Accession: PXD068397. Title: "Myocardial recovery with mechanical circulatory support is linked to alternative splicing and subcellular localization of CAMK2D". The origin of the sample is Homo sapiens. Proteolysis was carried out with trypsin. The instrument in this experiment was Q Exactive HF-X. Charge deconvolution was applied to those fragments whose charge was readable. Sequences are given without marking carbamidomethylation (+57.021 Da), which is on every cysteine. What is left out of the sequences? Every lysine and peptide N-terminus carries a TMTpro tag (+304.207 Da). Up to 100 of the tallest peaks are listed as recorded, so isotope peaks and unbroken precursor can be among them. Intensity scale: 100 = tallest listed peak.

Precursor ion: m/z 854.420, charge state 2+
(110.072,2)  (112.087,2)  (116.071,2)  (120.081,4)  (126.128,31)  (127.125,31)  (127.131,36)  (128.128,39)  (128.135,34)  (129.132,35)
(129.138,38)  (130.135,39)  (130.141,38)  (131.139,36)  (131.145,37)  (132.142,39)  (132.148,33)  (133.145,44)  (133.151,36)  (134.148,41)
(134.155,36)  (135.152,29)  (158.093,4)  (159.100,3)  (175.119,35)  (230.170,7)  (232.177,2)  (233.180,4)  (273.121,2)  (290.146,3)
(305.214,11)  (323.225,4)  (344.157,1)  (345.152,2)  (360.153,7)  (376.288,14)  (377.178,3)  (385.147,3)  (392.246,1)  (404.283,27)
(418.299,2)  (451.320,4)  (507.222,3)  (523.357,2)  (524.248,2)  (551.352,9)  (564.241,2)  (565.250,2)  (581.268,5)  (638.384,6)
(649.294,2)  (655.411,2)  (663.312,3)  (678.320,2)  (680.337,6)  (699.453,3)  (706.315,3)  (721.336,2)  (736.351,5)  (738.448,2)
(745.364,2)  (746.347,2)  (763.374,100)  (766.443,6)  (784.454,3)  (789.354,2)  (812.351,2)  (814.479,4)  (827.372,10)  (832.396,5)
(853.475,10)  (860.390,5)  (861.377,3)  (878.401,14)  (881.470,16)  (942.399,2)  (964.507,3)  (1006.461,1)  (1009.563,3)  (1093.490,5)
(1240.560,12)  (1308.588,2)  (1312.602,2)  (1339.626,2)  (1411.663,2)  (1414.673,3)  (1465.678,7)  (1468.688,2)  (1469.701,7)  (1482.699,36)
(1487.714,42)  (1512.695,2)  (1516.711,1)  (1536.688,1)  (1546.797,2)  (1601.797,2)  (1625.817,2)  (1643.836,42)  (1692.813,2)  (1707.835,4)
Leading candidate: VFSQN[Deamidated]M[Oxidation]VGFSDR
Probability: 0.99
Modified residues: deamidation on N5 and oxidation on M6
Bond coverage: 11 of 11
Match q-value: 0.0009
From protein: Myosin-binding protein C, cardiac-type (MYBPC3, Q14896)
Location: 1139-1150
Residues whose order the peaks leave open: none
What each peak is:
y1: 175.119
y2: 290.146
y3: 377.178
y4: 524.248
y5: 581.268
y6: 680.337
y7: 827.372
y8: 942.399
b1: 404.283
b2: 551.352
b3: 638.384
b4: 766.443
b5: 881.470
y1-NH3: 158.093
y2-NH3: 273.121
y3-NH3: 360.153
y4-NH3: 507.222
y5-NH3: 564.241
y6-NH3: 663.312
y7-CH4SO: 763.374
y8-CH4SO: 878.401
y9-CH4SO: 1006.461
y10-CH4SO: 1093.490
y11-CH4SO: 1240.560
b6-CH4SO: 964.507
a1: 376.288
a2: 523.357
a4: 738.448
a5: 853.475
precursor: 1707.835
immonium R-NH3: 112.087
immonium F: 120.081
intact tag: 305.214
reporter: 126.128
reporter: 127.125
reporter: 127.131
reporter: 128.128
reporter: 128.135
reporter: 129.132
reporter: 129.138
reporter: 130.135
reporter: 130.141
reporter: 131.139
reporter: 131.145
reporter: 132.142
reporter: 132.148
reporter: 133.145
reporter: 133.151
reporter: 134.148
reporter: 134.155
reporter: 135.152